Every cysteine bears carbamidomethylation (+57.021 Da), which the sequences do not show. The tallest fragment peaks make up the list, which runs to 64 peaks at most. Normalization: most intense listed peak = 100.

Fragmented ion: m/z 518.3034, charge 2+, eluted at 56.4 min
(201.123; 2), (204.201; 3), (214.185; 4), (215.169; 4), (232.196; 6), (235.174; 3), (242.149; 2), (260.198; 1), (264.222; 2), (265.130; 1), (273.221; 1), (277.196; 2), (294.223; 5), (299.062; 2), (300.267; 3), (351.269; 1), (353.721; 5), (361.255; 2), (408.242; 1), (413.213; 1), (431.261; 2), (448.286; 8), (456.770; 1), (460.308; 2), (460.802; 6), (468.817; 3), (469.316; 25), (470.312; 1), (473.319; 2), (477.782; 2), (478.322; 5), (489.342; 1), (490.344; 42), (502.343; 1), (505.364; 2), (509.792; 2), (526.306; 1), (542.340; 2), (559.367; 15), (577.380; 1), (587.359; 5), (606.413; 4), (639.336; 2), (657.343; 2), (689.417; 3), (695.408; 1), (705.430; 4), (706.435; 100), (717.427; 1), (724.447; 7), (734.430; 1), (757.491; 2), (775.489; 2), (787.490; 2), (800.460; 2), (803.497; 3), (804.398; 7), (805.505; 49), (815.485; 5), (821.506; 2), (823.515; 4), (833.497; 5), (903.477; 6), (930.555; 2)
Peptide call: K(+4.03)VFS(+79.97)PVIR(+6.02) (99%)
Mods: a SILAC label on K1, phosphorylation on S4 and a heavy SILAC label on R8
Formula: C39[13C]6H73[2H]4N12O13P
Calculated monoisotopic mass: 1034.5923 Da
Cleavages seen: 5 of 7
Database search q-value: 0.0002
Species: Homo sapiens
Fragment assignments:
a2+	204.201
b2-H2O+	214.185
b2-NH3+	215.169
b2+	232.196
y2-NH3+	277.196
y2+	294.223
a3+	351.269
y6-H3PO4++	353.721
b3-H2O+	361.255
b4-H3PO4+	448.286
precursor-H3PO4++	469.316
y4-NH3+	473.319
y4+	490.344
precursor-NH3++	509.792
y5-H3PO4+	559.367
y5-H2O+	639.336
y5+	657.343
y6-H3PO4+	706.435
b7-H3PO4+	757.491
y7-H3PO4+	805.505
y7+	903.477

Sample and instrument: Biological source: Homo sapiens. The sample: strain: Jurkat (CD22BBz CAR clone) co-incubated with NALM6; material: cells; time: 15 min co-incubation; extract: phosphopeptides (TiO2 and Fe-NTA enrichment); fraction: high pH fraction 5. The enzyme used for digestion was trypsin. The mass spectrometer used was Q Exactive HF-X, with HCD as the fragmentation method.